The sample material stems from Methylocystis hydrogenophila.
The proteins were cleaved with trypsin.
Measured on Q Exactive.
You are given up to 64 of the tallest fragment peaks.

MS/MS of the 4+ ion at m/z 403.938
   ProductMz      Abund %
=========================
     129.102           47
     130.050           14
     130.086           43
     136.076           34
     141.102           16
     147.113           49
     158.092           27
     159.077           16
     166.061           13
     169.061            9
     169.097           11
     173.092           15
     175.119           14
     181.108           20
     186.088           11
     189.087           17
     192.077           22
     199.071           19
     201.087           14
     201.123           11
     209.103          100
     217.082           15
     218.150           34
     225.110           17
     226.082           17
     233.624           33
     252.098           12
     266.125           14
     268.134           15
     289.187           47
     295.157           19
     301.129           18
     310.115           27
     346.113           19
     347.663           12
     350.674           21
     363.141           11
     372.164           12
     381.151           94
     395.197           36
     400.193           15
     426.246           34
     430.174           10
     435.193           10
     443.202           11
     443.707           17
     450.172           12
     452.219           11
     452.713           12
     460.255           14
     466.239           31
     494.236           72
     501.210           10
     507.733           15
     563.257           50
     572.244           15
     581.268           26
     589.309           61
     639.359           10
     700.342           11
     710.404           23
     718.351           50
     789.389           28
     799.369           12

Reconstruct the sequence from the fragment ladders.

The neutral mass is 1611.723 Da for the 4+ precursor at m/z 403.938.

y series read C-terminus first; origin at water plus a proton (19.018):
y1 147.113: +128.095 = K
y2 218.150: +71.037 = A
y3 289.187: +71.037 = A
y4 426.246: +137.059 = H
y5 589.309: +163.063 = Y
y6 718.351: +129.042 = E
y7 789.389: +71.038 = A
Final y -> MH+: 823.34 = a stretch of undetermined residues

The b ions, taken from the N-terminus, build up from a proton (1.007):
b2 209.103: +208.096 = possibly A + H
b3 266.125: +57.022 = G
b4 381.151: +115.026 = D
b5 494.236: +113.085 = L/I
b6 581.268: +87.032 = S

Between the cleavages of b 581.268 and y 789.389, by the precursor mass: 243.08 = possibly D + Q, or E + N

Combined: <gap 208.096>GDLS<gap 243.08>AEYHAAK. These steps give only the mass of each gap. Mass does not tell L from I, so L stands for either.

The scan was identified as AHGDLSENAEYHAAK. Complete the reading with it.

The gap of 208.096 is AH, calculated 208.096.
The gap of 243.08 is EN, calculated 243.086.
Peptide mass: 1611.728 Da (calculated).

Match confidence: 0.99
What each peak is: {"129.102": "y1-H2O+", "130.086": "y1-NH3+", "136.076": "immonium Y", "147.113": "y1+", "158.092": "internal NA-CO", "173.092": "internal AE-CO", "181.108": "a2+", "186.088": "internal NA", "189.087": "internal SE-CO", "199.071": "internal SE-H2O", "201.087": "internal AE", "201.123": "y2-NH3+", "209.103": "b2+", "217.082": "internal SE", "218.150": "y2+", "266.125": "b3+", "289.187": "y3+", "295.157": "y5++", "301.129": "internal YH", "310.115": "internal HGD", "350.674": "y6-H2O++", "363.141": "b4-H2O+", "372.164": "internal YHA", "381.151": "b4+", "395.197": "y7++", "426.246": "y4+", "430.174": "internal EYH", "443.202": "internal YHAA", "443.707": "y8-NH3++", "452.219": "y8++", "466.239": "a5+", "494.236": "b5+", "501.210": "internal AEYH", "507.733": "y9-H2O++", "563.257": "b6-H2O+", "581.268": "b6+", "589.309": "y5+", "700.342": "y6-H2O+", "718.351": "y6+", "789.389": "y7+"}